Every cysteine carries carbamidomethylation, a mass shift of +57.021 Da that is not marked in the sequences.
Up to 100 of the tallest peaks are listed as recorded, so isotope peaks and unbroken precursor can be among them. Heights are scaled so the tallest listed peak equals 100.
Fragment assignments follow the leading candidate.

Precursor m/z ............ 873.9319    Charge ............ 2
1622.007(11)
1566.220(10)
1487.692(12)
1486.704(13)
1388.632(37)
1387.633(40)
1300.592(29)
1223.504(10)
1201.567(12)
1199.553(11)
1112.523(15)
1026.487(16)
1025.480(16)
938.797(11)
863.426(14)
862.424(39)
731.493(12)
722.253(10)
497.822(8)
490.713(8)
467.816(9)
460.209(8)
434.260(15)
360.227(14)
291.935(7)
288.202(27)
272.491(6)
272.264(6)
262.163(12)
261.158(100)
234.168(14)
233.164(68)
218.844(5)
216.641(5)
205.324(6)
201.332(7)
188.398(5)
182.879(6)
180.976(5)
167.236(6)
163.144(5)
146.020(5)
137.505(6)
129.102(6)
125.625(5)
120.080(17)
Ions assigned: 120.080: immonium F; 129.102: y1-H2O; 233.164: a2; 234.168: a2 M+1; 261.158: b2; 262.163: b2 M+1; 360.227: b3; 434.260: y4; 862.424: y9; 863.426: y9 M+1; 1025.480: y10; 1026.487: y10 M+1; 1112.523: y11; 1199.553: y12; 1300.592: y13; 1387.633: y14; 1388.632: y14 M+1; 1486.704: y15
First choice: IFVSTSSYGGGQESTVK
Estimated confidence: firm
Molecular formula: C76H119N19O28; Intensity explained: 67%; Bond coverage: 8 of 16; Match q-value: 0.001; From protein: Flavoprotein-like protein YCP4 (YCP4, P25349); Organism: Saccharomyces cerevisiae; Precursor neutral mass: 1745.849 Da; Specificity: one end was not made by the enzyme

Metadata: Organism: Saccharomyces cerevisiae. The study compares the two isoforms of the yeast oligosaccharyltransferase complex, containing either Ost3p or Ost6p, purified from engineered strains that express only one isoform. Mass spectrometry of the purified complexes measured glycosylation site occupancy (after EndoH treatment) and site-specific glycan profiles on the complex glycoproteins Stt3p, Wbp1p and Ost1p. Kinetic assays with synthetic peptides and lipid-linked oligosaccharides were done separately by UPLC. Immunopurified OST complexes (Ost4-1D4 tag) digested by FASP with trypsin; for site occupancy, peptides deglycosylated with EndoH; C18 ZipTip desalting; nanoLC C18 on Q Exactive, HCD data-dependent MS/MS (400–2000 m/z for occupancy, 800–2000 m/z for glycoprofiling). The protease here was trypsin. Acquisition: HCD on Q Exactive.